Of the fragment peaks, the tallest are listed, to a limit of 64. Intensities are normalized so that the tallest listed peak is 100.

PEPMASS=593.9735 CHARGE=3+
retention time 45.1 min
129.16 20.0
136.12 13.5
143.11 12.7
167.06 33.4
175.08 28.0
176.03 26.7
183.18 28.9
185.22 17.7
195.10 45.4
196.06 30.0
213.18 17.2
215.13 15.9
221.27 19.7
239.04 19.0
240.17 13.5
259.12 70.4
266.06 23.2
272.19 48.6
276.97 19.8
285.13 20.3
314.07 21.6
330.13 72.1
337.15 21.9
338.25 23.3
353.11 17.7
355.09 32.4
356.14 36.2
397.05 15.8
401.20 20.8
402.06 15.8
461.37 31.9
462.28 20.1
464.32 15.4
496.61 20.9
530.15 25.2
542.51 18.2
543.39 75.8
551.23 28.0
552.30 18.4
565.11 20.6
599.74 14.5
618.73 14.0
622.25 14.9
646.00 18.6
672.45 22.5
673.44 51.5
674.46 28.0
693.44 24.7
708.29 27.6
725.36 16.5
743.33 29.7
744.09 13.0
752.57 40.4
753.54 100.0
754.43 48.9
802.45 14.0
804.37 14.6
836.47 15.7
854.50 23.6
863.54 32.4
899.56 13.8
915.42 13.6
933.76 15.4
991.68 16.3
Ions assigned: 175.08 is y1 +R; 167.06 is y3(2+) +TG; 543.39 is y5 +PL; 272.19 is y5(2+); 753.54 is y7 +PL; 854.50 is y8 +T; 991.68 is y9 +H; 496.61 is y9(2+); 752.57 is y14(2+); 276.97 is b2 +EM[Oxidation]; 259.12 is b2-H2O; 330.13 is b3-H2O; 401.20 is b4-H2O; 530.15 is b5-H2O; 754.43 is y7+i
Possible identities:
#1 EM[Oxidation]AAEIQHTPLPLTGR, 90%
Modified residues: oxidation on M2 | Error: +0.1 ppm | Neutral mass: 1778.899 Da

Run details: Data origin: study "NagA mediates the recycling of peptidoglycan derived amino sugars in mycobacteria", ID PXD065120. Taxonomy: Mycolicibacterium smegmatis. Conditions of this sample: material: whole cells; medium: Middlebrook 7H9; time: mid-exponential phase (OD600 0.8); genotype: wild type. The protease used was trypsin. The data come from Orbitrap Fusion. Fragment tolerance: 0.5 m/z.